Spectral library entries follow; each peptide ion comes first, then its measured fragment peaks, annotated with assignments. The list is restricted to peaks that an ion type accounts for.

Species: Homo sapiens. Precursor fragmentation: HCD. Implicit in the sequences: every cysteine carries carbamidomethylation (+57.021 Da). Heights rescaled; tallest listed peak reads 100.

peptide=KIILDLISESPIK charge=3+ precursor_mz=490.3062
129.103 | 6% "y1-H2O" / 130.087 | 2% "y1-NH3" / 147.113 | 6% "y1" / 183.150 | 5% "int(PI-CO)" / 185.093 | 2% "int(SP)" /
189.088 | 3% "int(SE-CO)" / 199.181 | 4% "int(II-CO)" / 201.124 | 4% "int(IS)" / 211.145 | 3% "int(PI)" / 214.192 | 2% "a2" /
217.083 | 4% "int(SE)" / 227.176 | 3% "int(II)" / 229.119 | 2% "int(LD)" / 242.187 | 2% "b2" / 260.197 | 2% "y2" /
298.177 | 2% "int(SPI)" / 304.116 | 2% "int(SES)" / 327.277 | 2% "a3" / 330.682 | 2% "y6^2+" / 337.262 | 2% "b3-H2O" /
342.204 | 9% "int(ILD)" / 355.272 | 5% "b3" / 357.251 | 19% "y3" / 401.168 | 2% "int(SESP)" / 426.273 | 2% "y4-H2O" /
444.283 | 24% "y4" / 455.288 | 8% "int(IILD)" / 468.356 | 7% "b4" / 555.314 | 2% "y5-H2O" / 555.389 | 3% "a5" /
565.373 | 8% "b5-H2O" / 573.327 | 9% "y5" / 583.384 | 30% "b5" / 642.348 | 4% "y6-H2O" / 660.359 | 100% "y6" /
668.474 | 12% "a6" / 678.458 | 4% "b6-H2O" / 696.468 | 51% "b6" / 773.443 | 13% "y7" / 809.551 | 3% "b7"
Conf.: secure, 99%

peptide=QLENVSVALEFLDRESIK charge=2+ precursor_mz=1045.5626
120.080 | 3% "Imm-F" / 147.114 | 7% "y1" / 214.121 | 5% "int(NV)" / 214.155 | 30% "a2" / 242.149 | 18% "b2" /
244.095 | 7% "int(EN)" / 353.183 | 5% "b3-H2O" / 357.176 | 4% "int(LEN)" / 371.195 | 12% "b3" / 467.228 | 7% "b4-H2O" /
468.211 | 13% "b4-NH3" / 485.238 | 12% "b4" / 566.293 | 7% "b5-H2O" / 567.278 | 19% "b5-NH3" / 584.302 | 14% "b5" /
632.376 | 12% "y5" / 653.334 | 9% "b6-H2O" / 654.318 | 7% "b6-NH3" / 752.398 | 4% "b7-H2O" / 824.424 | 7% "b8-NH3" /
860.482 | 11% "y7" / 915.977 | 4% "b16^2+" / 925.000 | 12% "y16^2+" / 981.540 | 9% "y17^2+" / 1007.558 | 19% "y8" /
1036.555 | 80% "precursor-H2O^2+" / 1136.595 | 21% "y9" / 1249.672 | 27% "y10" / 1320.716 | 62% "y11" / 1419.773 | 22% "y12" /
1506.815 | 100% "y13" / 1605.913 | 16% "y14" / 1702.892 | 6% "y15-NH3" / 1719.922 | 21% "y15" / 1848.961 | 20% "y16"
Conf.: secure, 99%

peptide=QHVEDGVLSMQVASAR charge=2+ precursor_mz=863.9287
175.119 | 10% "y1" / 200.139 | 8% "int(QV-CO)" / 228.135 | 4% "int(QV)" / 237.134 | 4% "int(HV)" / 248.114 | 36% "b2-H2O" /
249.098 | 81% "b2-NH3" / 266.125 | 24% "b2" / 333.187 | 10% "y3" / 347.182 | 9% "b3-H2O" / 348.166 | 26% "b3-NH3" /
365.193 | 22% "b3" / 404.224 | 12% "y4" / 476.225 | 9% "b4-H2O" / 477.210 | 17% "b4-NH3" / 494.233 | 4% "b4" /
503.292 | 12% "y5" / 591.250 | 20% "b5-H2O" / 592.242 | 21% "b5-NH3" / 631.352 | 9% "y6" / 649.259 | 26% "b6-NH3" /
747.333 | 3% "b7-H2O" / 748.329 | 14% "b7-NH3" / 762.388 | 15% "y7" / 799.901 | 13% "y15^2+" / 849.426 | 39% "y8" /
854.925 | 100% "precursor-H2O^2+" / 962.511 | 61% "y9" / 1118.595 | 53% "y11" / 1233.624 | 41% "y12" / 1362.671 | 75% "y13" /
1461.738 | 54% "y14"
Conf.: secure, 99%

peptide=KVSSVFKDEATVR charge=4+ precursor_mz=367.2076
120.082 | 43% "Imm-F" / 158.093 | 7% "y1-NH3" / 159.114 | 3% "int(VS-CO)" / 173.130 | 12% "int(TV-CO)" / 175.120 | 48% "y1" /
187.108 | 3% "int(VS)" / 188.123 | 8% "y3^2+" / 201.125 | 13% "int(TV)" / 211.145 | 6% "b2-NH3" / 228.172 | 8% "b2" /
244.130 | 3% "int(KD)" / 245.078 | 3% "int(DE)" / 257.162 | 8% "y2-NH3" / 274.189 | 65% "y2" / 276.172 | 18% "int(FK)" /
315.204 | 8% "b3" / 357.224 | 7% "y3-H2O" / 374.243 | 13% "a4" / 375.237 | 100% "y3" / 384.226 | 28% "b4-H2O" /
391.199 | 11% "int(FKD)" / 400.718 | 15% "y7-H2O^2+" / 402.238 | 40% "b4" / 409.725 | 19% "y7^2+" / 428.265 | 6% "y4-H2O" /
446.271 | 18% "y4" / 473.310 | 6% "a5" / 474.255 | 18% "y8-H2O^2+" / 483.255 | 29% "y8^2+" / 501.307 | 12% "b5" /
510.775 | 15% "b9^2+" / 520.241 | 4% "int(FKDE)" / 523.788 | 6% "y9-H2O^2+" / 557.308 | 19% "y5-H2O" / 567.305 | 8% "y10-H2O^2+" /
575.318 | 23% "y5" / 610.821 | 4% "y11-H2O^2+" / 648.373 | 12% "b6" / 672.333 | 34% "y6-H2O" / 690.346 | 79% "y6" /
800.425 | 3% "y7-H2O" / 818.443 | 9% "y7"
Conf.: secure, 99%